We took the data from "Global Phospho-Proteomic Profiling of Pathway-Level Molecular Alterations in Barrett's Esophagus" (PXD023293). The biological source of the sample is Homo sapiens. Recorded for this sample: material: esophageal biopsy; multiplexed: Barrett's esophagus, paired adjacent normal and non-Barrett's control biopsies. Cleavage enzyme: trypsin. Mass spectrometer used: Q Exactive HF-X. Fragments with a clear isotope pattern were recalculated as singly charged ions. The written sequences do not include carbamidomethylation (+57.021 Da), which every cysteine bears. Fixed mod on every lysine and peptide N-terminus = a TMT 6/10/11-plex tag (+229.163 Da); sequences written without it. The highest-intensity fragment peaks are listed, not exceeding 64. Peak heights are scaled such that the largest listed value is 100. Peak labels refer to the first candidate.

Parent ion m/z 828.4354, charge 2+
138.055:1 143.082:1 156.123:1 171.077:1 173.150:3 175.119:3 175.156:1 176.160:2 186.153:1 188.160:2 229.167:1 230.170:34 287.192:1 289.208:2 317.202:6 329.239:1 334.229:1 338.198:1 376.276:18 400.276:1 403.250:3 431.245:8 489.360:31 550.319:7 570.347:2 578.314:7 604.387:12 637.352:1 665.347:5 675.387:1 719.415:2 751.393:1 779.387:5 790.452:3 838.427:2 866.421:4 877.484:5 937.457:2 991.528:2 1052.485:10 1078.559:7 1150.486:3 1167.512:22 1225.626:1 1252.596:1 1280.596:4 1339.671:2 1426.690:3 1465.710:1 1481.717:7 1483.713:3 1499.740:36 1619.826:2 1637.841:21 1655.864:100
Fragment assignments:
376.28,y1 +K
489.36,y2 +I
604.39,y3 +D
719.42,y4 +D
790.45,y5 +A
877.48,y6 +S
991.53,y7 +N
1078.56,y8 +S
1225.63,y9 +F
1339.67,y10 +N
317.20,b1 +S
431.25,b2 +N
578.31,b3 +F
665.35,b4 +S
779.39,b5 +N
866.42,b6 +S
937.46,b7 +A
1052.49,b8 +D
1167.51,b9 +D
1280.60,b10 +I
1150.49,b9-NH3
289.21,a1
403.25,a2
550.32,a3
637.35,a4
751.39,a5
838.43,a6
1252.60,a10
1655.86,precursor
230.17,cleaved tag
Match: SNFSNSADDIK
Assignment confidence: 99%
Other contenders: nothing close
Backbone bonds with an ion: 10 of 10 | Organism: Homo sapiens | Stretches of unproven order: none